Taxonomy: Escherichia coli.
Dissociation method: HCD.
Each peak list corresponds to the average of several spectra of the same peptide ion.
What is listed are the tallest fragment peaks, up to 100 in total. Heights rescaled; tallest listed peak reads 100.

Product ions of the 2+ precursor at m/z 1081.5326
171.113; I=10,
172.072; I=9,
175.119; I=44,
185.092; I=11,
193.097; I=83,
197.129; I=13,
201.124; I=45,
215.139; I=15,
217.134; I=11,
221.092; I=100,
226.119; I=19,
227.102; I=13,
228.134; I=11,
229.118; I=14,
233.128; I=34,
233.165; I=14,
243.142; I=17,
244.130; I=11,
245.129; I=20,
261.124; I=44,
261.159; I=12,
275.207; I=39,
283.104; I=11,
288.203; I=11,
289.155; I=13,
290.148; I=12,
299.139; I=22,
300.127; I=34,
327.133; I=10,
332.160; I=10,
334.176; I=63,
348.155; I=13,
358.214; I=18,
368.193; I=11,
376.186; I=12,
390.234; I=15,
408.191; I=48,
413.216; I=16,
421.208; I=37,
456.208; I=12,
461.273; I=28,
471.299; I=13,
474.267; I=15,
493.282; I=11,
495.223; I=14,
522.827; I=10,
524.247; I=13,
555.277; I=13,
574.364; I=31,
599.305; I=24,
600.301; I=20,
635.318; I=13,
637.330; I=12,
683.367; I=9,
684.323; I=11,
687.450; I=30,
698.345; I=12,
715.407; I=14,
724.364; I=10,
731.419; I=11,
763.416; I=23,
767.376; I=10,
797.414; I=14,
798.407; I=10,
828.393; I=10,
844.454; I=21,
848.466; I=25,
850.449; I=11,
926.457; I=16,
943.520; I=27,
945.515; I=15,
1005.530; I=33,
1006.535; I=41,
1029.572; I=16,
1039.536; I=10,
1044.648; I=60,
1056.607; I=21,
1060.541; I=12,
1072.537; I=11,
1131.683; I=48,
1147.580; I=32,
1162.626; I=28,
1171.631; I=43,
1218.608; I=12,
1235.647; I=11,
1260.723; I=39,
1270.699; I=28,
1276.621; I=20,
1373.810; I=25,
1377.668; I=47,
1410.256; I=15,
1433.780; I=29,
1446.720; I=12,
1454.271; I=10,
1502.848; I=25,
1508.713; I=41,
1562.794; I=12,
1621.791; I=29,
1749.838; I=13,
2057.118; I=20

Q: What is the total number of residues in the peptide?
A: 19 residues in total.

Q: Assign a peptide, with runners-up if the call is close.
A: GNQLQLMTESDDVMQALIR (prob. 0.99)

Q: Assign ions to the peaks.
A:
172.072,b(2)
175.119,y(1)
283.104,b(3)-NH3
288.203,y(2)
300.127,b(3)
413.216,b(4)
524.247,b(5)-NH3
637.330,b(6)-NH3
731.419,y(6)
767.376,b(7)-H2O
945.515,y(8)
1060.541,y(9)
1072.537,p-H2O++
1147.580,y(10)
1276.621,y(11)
1377.668,y(12)
1508.713,y(13)
1621.791,y(14)
1749.838,y(15)

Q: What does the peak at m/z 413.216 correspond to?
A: The m/z 413.216 peak is b(4), meaning the first 4 residues (GNQL), charge 1+.

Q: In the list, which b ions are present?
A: b2, b3 and b4.

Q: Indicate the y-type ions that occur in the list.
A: y1, y2, y6, y8, y9, y10, y11, y12, y13, y14 and y15.

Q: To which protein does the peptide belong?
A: Cardiolipin synthase A (clsA, P0A6H8), residues 118 to 136.